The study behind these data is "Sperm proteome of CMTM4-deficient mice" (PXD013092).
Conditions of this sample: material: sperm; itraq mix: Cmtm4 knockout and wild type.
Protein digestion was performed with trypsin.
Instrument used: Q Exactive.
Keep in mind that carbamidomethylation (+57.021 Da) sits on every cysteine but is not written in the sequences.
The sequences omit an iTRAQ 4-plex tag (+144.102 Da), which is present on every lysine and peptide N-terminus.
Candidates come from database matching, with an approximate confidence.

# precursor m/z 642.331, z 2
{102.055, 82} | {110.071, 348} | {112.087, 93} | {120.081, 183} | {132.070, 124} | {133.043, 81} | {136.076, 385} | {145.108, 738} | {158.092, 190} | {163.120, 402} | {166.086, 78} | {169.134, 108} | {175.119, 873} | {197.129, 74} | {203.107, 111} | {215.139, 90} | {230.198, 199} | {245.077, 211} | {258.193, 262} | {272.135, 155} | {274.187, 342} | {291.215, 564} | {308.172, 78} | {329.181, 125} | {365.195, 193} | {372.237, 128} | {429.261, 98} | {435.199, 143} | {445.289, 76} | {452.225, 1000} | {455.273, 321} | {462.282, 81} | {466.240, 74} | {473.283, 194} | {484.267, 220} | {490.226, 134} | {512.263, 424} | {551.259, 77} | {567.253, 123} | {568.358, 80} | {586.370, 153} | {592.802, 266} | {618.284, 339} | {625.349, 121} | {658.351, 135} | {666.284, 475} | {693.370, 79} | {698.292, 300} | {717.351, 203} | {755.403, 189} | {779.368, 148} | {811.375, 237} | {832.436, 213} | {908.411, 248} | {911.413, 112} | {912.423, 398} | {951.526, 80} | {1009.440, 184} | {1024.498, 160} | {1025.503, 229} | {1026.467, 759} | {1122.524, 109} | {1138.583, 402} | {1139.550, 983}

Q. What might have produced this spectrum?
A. LNTIMDYNR, high, 99%

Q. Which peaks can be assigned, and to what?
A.
imm(R-NH3)	112.09
imm(Y)	136.08
intact tag	145.11
y1-NH3	158.09
y1	175.12
int. TI-H2O	197.13
int. TI	215.14
a1	230.20
b1	258.19
y2-NH3	272.14
int. NTI	329.18
b2	372.24
y3-NH3	435.20
a3	445.29
y3	452.23
b3-H2O	455.27
b3	473.28
y4	567.25
b4-H2O	568.36
b4	586.37
y5	698.29
y6	811.38
b6	832.44
y7	912.42
y8-NH3	1009.44
y8	1026.47

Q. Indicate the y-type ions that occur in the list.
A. y1, y3, y4, y5, y6, y7 and y8.

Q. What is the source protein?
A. ATP-binding cassette sub-family C member 3 (Abcc3, B2RX12), residues 1480 to 1488.

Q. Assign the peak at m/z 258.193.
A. m/z 258.193 corresponds to b1, i.e. the first residue (L), charge 1+.

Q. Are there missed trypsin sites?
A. None were missed.